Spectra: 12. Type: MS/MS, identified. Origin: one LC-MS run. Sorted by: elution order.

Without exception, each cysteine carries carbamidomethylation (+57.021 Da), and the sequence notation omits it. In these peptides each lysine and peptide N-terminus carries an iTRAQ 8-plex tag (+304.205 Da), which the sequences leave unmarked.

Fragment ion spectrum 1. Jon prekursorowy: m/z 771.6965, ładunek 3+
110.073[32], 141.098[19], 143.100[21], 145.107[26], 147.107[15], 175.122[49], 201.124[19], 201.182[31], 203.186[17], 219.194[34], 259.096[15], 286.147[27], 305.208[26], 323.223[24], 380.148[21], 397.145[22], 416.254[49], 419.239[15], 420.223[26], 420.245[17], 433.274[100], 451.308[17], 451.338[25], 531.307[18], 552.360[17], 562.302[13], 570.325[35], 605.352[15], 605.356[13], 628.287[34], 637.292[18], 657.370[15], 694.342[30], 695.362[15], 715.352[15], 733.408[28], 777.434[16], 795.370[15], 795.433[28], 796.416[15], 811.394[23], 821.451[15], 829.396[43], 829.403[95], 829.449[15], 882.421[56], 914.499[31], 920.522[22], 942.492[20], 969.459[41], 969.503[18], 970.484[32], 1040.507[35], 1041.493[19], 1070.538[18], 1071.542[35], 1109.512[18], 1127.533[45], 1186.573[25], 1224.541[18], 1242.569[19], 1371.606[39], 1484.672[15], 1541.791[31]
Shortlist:
* QHSGDIEDSASSTYDLQR (prob. 0.99)
Assignments: 175.122 y1, 416.254 y3, 694.342 y5, 882.421 y7, 969.459 y8, 1040.507 y9, 1127.533 y10, 1242.569 y11, 1371.606 y12, 1484.672 y13, 433.274 b1, 570.325 b2, 657.370 b3, 829.403 b5, 942.492 b6, 1071.542 b7, 1186.573 b8, 637.292 b9++, 286.147 y2-NH3, 1109.512 y10-H2O, 1224.541 y11-H2O, 811.394 b5-H2O, 628.287 b9-H2O++, 914.499 a6, 380.148 int. TYD, 397.145 int. HSGD, 110.073 imm(H)

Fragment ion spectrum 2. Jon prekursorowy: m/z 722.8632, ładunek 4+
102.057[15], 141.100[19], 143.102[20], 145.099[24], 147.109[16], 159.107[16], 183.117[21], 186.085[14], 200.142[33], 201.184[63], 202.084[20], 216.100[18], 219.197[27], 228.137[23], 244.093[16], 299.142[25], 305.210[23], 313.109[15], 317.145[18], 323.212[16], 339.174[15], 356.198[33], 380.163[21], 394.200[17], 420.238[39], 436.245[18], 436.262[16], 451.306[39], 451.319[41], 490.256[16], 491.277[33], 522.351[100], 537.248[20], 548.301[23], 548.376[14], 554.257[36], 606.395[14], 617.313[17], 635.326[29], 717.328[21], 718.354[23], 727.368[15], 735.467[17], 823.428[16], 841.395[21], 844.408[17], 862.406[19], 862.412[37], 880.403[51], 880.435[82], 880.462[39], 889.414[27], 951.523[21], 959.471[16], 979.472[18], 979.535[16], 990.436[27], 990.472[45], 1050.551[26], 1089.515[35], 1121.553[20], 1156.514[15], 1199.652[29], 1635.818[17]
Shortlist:
* DAGSTSGVAASNASQTVESENVAK (prob. 0.90)
From protein: ZZ-type domain-containing protein (Ahy_A01g002202, A0A445EQK7)
Assignments: 451.319 y1, 522.351 y2, 735.467 y4, 951.523 y6, 420.238 b1, 491.277 b2, 548.301 b3, 635.326 b4, 880.435 b7, 1050.551 b9, 1121.553 b10, 617.313 b4-H2O, 718.354 b5-H2O, 862.412 b7-H2O, 216.100 int. AGS, 317.145 int. SQT

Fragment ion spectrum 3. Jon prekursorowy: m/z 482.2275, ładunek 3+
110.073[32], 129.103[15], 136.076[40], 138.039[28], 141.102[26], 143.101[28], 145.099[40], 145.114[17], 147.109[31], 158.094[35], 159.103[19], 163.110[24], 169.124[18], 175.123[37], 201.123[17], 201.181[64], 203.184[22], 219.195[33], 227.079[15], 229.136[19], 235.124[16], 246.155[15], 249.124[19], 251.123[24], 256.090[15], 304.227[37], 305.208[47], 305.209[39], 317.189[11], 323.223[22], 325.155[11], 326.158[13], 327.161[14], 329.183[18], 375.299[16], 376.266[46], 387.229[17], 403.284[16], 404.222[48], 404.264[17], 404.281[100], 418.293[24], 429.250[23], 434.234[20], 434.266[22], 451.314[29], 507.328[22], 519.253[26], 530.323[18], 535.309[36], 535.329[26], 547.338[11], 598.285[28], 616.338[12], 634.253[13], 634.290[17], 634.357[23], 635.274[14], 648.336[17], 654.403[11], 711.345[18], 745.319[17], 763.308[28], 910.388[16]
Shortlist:
* VMFEDDGTAR (prob. 0.99)
Assignments: 246.155 y2, 404.222 y4, 519.253 y5, 634.290 y6, 763.308 y7, 910.388 y8, 404.281 b1, 535.329 b2, 158.094 y1-NH3, 251.123 y5-H2O++, 745.319 y7-H2O, 507.328 a2, 654.403 a3

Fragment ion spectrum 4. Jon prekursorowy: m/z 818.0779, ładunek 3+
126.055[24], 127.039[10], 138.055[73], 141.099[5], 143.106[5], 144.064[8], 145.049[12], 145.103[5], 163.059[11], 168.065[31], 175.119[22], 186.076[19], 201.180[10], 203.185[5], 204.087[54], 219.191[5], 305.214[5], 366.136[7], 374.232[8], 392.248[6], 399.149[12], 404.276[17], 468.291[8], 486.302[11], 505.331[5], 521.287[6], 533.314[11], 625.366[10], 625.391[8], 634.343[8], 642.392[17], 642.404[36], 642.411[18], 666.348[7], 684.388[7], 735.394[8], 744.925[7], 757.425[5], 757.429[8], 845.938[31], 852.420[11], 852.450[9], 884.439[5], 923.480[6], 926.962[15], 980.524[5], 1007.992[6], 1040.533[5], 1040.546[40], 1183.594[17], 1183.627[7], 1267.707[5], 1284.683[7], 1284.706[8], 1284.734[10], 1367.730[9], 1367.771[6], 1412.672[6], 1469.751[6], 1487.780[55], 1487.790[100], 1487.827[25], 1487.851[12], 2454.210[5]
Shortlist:
* VEFGDATTTADPADDPTIRR (prob. 0.90)
From protein: Pyrophosphate--fructose 6-phosphate 1-phosphotransferase subunit alpha (PFP-ALPHA, A0A445B0R4)
Assignments: 175.119 y1, 642.404 y5, 757.429 y6, 1040.546 y9, 404.276 b1, 533.314 b2, 852.450 b5, 923.480 b6, 1412.672 b11, 625.366 y5-NH3, 505.331 a2, 305.214 intact tag

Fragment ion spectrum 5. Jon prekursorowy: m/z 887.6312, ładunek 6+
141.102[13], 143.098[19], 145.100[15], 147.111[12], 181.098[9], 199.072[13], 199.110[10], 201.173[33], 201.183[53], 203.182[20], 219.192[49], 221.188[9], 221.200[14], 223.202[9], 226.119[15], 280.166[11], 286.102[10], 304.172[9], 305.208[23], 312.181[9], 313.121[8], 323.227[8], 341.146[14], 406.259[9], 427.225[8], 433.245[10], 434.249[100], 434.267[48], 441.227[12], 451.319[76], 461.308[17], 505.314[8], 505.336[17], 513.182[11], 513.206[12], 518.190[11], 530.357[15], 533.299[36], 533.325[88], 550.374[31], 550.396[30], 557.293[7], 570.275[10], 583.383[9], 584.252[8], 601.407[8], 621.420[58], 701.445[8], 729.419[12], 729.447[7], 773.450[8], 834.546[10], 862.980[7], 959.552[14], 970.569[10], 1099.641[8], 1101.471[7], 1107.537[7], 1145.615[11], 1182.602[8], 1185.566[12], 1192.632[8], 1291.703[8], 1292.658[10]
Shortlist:
* EVPVTEGEFKGESSESSPQDGDAPKPTIEEGGSSENVAVK (prob. 0.90)
From protein: Cytochrome b5 heme-binding domain-containing protein (Ahy_A05g021999, A0A445CZB2)
Assignments: 451.319 y1, 550.396 y2, 621.420 y3, 834.546 y5, 434.249 b1, 533.325 b2, 729.447 b4, 959.552 b6, 1145.615 b8, 1292.658 b9, 862.980 b10++, 406.259 a1, 505.336 a2, 341.146 int. PQD, 570.275 int. PTIEE

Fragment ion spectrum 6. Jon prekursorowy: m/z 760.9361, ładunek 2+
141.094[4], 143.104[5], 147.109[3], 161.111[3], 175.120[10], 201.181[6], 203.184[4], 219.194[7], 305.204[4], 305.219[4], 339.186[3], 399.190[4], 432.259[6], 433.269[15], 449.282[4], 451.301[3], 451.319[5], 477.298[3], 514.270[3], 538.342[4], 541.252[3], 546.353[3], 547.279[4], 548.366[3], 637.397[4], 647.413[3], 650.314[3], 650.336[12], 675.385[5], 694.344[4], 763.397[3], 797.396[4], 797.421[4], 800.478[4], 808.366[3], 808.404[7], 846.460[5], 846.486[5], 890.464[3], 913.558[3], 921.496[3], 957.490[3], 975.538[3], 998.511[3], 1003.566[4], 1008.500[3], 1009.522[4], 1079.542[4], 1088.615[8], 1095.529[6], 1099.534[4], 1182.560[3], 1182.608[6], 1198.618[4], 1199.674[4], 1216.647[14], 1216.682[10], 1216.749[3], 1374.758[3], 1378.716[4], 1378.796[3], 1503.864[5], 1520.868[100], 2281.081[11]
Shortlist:
* QLETGGLVIMR (prob. 0.90)
Assignments: 175.120 y1, 846.486 y8, 975.538 y9, 1088.615 y10, 433.269 b1, 546.353 b2, 675.385 b3, 1003.566 b7, 647.413 a3, 1520.868 precursor

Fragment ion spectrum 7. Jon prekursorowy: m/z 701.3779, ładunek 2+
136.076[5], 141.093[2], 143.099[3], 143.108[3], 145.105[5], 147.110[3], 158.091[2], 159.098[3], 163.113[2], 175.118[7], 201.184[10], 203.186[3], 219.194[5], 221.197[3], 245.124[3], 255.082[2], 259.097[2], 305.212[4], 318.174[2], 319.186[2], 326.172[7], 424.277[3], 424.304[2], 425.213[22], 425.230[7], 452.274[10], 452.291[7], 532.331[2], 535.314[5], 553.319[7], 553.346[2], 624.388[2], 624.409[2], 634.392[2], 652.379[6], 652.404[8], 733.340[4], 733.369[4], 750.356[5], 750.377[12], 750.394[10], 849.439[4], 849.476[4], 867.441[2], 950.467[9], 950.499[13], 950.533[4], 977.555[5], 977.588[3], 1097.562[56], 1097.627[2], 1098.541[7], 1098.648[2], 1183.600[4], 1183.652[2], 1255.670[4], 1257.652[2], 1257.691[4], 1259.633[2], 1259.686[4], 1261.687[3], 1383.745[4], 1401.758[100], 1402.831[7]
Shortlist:
* FTVPLDYSR (prob. 0.99)
From protein: Uncharacterized protein (Ahy_B04g072242, A0A444ZMZ6)
Assignments: 175.118 y1, 425.213 y3, 750.377 y6, 849.439 y7, 425.230 y7++, 950.499 y8, 452.274 b1, 553.319 b2, 652.404 b3, 977.555 b6, 158.091 y1-NH3, 245.124 y2-NH3, 733.340 y6-NH3, 535.314 b2-H2O, 634.392 b3-H2O, 624.409 a3, 1401.758 precursor, 326.172 int. PLD, 136.076 imm(Y), 305.212 intact tag

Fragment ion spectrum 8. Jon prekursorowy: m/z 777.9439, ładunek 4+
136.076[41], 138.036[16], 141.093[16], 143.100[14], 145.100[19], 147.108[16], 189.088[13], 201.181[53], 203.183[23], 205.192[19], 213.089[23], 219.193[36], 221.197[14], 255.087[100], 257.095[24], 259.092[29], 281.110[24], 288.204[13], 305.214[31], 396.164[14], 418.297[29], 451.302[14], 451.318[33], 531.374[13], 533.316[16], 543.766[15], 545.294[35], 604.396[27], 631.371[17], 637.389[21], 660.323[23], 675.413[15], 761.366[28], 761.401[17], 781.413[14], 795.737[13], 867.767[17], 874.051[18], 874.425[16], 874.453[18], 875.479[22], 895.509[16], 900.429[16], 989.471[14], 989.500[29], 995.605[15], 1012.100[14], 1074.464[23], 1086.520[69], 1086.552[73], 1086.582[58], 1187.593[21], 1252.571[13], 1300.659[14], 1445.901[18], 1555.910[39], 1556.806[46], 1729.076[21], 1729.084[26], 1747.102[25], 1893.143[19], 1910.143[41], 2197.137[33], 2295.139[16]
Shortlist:
* KKFETLSYLPDLTDEQLR (prob. 0.99)
From protein: Ribulose bisphosphate carboxylase small subunit (rbcS, A0A075M506)
Assignments: 288.204 y2, 545.294 y4, 660.323 y5, 761.366 y6, 874.453 y7, 989.500 y8, 1086.552 y9, 543.766 y9++, 1445.901 b4, 1747.102 b7, 874.051 b7++, 1910.143 b8, 637.389 b8+++, 1729.076 b7-H2O, 1893.143 b8-NH3, 136.076 imm(Y), 305.214 intact tag

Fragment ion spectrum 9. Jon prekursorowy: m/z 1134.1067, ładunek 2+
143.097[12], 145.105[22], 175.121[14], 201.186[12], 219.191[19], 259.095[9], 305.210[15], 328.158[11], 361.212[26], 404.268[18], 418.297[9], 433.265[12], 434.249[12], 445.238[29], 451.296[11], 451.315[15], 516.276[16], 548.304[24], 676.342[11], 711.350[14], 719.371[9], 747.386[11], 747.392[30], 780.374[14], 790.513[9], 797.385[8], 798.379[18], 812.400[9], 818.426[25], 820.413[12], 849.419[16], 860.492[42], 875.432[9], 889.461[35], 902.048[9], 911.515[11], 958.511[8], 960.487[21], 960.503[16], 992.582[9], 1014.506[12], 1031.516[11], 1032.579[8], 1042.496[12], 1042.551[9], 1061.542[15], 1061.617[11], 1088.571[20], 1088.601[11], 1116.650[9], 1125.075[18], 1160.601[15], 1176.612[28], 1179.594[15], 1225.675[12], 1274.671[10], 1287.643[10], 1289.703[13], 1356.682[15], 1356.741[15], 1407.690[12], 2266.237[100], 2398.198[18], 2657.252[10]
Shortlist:
* ENYSIMHLDLASLDSVR (prob. 0.99)
Assignments: 175.121 y1, 361.212 y3, 747.392 y7, 860.492 y8, 1088.601 y10, 1225.675 y11, 1356.682 y12, 434.249 b1, 548.304 b2, 711.350 b3, 798.379 b4, 1179.594 b7, 1407.690 b9, 780.374 b4-H2O, 1274.671 b8-H2O, 1125.075 precursor-H2O++

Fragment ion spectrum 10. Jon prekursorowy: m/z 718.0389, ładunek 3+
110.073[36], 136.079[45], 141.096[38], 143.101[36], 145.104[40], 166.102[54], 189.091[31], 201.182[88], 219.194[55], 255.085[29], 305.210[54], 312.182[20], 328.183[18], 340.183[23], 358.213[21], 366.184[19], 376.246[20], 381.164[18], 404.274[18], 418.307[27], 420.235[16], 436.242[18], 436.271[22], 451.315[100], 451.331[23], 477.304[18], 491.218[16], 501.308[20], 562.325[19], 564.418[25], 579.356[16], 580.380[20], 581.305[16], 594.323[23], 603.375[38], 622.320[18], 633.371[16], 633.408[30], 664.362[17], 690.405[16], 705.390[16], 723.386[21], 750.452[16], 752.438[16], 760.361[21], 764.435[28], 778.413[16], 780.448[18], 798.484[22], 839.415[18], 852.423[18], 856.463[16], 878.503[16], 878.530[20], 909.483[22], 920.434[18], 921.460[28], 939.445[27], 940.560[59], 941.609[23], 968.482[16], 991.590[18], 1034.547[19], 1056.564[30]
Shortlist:
* MWTESIMLEFEK (prob. 0.90)
Assignments: 451.315 y1, 856.463 y4, 436.242 b1, 622.320 b2, 723.386 b3, 852.423 b4, 939.445 b5, 921.460 b5-H2O, 1034.547 b6-H2O, 594.323 a2, 305.210 intact tag

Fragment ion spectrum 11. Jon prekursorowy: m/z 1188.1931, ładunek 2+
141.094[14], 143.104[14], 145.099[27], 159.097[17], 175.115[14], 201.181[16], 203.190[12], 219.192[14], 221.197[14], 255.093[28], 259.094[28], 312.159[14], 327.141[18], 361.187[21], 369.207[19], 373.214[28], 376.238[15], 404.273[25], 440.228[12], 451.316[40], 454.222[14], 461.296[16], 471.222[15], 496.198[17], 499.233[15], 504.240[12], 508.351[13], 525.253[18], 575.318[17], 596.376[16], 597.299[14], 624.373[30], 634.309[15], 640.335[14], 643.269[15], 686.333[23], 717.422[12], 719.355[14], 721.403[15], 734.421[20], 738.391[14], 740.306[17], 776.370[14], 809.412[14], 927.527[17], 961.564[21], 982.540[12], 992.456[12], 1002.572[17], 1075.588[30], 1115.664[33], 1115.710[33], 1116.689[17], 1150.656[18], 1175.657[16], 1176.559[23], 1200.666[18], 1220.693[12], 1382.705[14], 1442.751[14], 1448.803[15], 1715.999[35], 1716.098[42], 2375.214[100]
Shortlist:
* VGYPVITDALDALYEK (prob. 0.90)
From protein: Dihydrolipoamide acetyltransferase component of pyruvate dehydrogenase complex (DS421_19g671500, A0A6B9VDK1)
Assignments: 451.316 y1, 1442.751 y10, 461.296 b2, 624.373 b3, 1220.693 b9, 1448.803 b11, 596.376 a3

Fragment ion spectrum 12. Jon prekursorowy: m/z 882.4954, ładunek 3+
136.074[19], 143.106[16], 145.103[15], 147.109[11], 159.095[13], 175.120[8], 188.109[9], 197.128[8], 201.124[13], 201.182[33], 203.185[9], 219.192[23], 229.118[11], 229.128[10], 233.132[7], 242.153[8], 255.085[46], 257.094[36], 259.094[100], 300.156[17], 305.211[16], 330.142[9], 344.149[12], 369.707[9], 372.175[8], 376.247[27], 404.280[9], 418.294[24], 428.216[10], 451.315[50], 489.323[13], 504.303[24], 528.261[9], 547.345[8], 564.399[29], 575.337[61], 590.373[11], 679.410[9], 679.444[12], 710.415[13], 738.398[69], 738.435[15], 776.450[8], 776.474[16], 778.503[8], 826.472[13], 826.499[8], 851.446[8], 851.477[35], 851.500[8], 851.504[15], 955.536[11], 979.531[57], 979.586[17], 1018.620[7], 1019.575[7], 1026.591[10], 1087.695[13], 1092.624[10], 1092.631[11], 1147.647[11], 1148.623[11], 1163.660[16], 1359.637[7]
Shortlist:
* AQAYIQLADLDLAEFDIK (prob. 0.99)
Assignments: 451.315 y1, 564.399 y2, 826.499 y4, 955.536 y5, 1026.591 y6, 376.247 b1, 504.303 b2, 575.337 b3, 738.398 b4, 851.500 b5, 979.531 b6, 1092.631 b7, 1163.660 b8, 547.345 a3, 710.415 a4, 300.156 int. LAD, 136.074 imm(Y), 305.211 intact tag

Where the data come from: The material is from Arachis hypogaea. Sample conditions: run type: fraction series; material: shell; extract: high-pH reversed-phase peptide fraction; itraq channels: mixed treatment conditions. The digest was prepared with trypsin. MS used: TripleTOF 5600.